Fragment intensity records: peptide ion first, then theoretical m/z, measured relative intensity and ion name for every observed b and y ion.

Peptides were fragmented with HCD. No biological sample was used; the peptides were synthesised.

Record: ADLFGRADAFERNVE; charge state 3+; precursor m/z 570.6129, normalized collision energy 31
148.060 9 y1+
187.071 14 b2+
247.129 2 y2+
300.155 9 b3+
517.273 5 y4+
603.797 1 y10++
632.307 59 y11++
646.315 9 y5+
660.346 3 b6+
705.842 100 y12++
731.383 1 b7+
732.355 8 b13++
762.384 54 y13++
781.889 3 b14++
793.384 5 y6+
819.897 19 y14++
846.410 3 b8+
864.421 6 y7+
917.448 2 b9+

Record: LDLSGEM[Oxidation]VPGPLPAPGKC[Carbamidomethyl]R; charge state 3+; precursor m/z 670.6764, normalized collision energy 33
175.119 8 y1+
229.118 26 b2+
309.163 19 y5++
335.150 1 y2+
342.202 7 b3+
344.682 1 y6++
393.208 20 y7++
429.234 5 b4+
498.276 6 y9++
526.787 6 y10++
575.313 65 y11++
615.298 20 b6+
617.319 48 y5+
624.848 12 y12++
688.356 9 y6+
698.365 5 y13++
762.334 5 b7+
785.409 100 y7+
791.397 9 y15++
834.913 11 y16++
861.402 8 b8+
891.456 3 y17++
898.493 4 y8+
948.969 4 y18++
995.545 9 y9+
1015.477 9 b10+
1052.567 8 y10+
1149.620 56 y11+
1248.688 2 y12+

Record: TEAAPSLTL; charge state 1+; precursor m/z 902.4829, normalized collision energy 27
231.098 4 b2+
233.150 3 y2+
302.135 17 b3+
346.234 3 y3+
373.172 13 b4+
433.266 1 y4+
470.225 1 b5+
530.318 100 y5+
557.257 3 b6+
601.356 12 y6+
670.341 10 b7+
672.393 2 y7+
771.388 6 b8+

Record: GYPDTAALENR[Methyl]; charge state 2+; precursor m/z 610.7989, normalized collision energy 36
189.135 50 y1+
303.178 36 y2+
432.220 30 y3+
500.757 9 y9++
545.304 50 y4+
616.341 88 y5+
687.378 63 y6+
788.426 100 y7+
903.453 84 y8+
1000.506 52 y9+

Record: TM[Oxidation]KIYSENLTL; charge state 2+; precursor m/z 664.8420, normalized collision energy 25
132.102 10 y1+
233.150 100 y2+
249.090 15 b2+
377.185 11 b3+
490.269 25 b4+
492.229 58 b8++
548.771 56 b9++
599.295 80 b10++
653.333 35 b5+
983.450 48 b8+
1080.594 14 y9+
1096.534 80 b9+

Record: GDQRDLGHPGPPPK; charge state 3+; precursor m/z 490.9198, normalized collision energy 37
147.113 6 y1+
173.056 2 b2+
219.639 2 y4++
244.166 15 y2+
296.676 11 y6++
341.218 20 y3+
438.271 20 y4+
440.207 33 b8++
488.733 5 b9++
495.293 12 y5+
517.244 100 b10++
565.771 14 b11++
572.242 8 b5+
592.345 21 y6+
685.326 3 b6+
707.365 9 y13++
742.348 27 b7+
879.407 21 b8+
1033.481 2 b10+

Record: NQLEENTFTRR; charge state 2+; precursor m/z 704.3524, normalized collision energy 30
175.119 52 y1+
243.109 100 b2+
356.193 44 b3+
397.717 26 y6++
462.238 51 y7++
485.235 17 b4+
526.760 5 y8++
583.302 4 y9++
614.278 6 b5+
647.331 13 y10++
794.427 19 y6+
923.469 6 y7+
1052.512 14 y8+
1165.596 11 y9+
1233.586 31 b10+

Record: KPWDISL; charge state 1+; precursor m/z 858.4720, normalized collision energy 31
219.134 7 y2+
226.155 29 b2+
412.234 47 b3+
527.261 62 b4+
633.324 9 y5+
640.345 100 b5+
727.377 34 b6+
730.377 43 y6+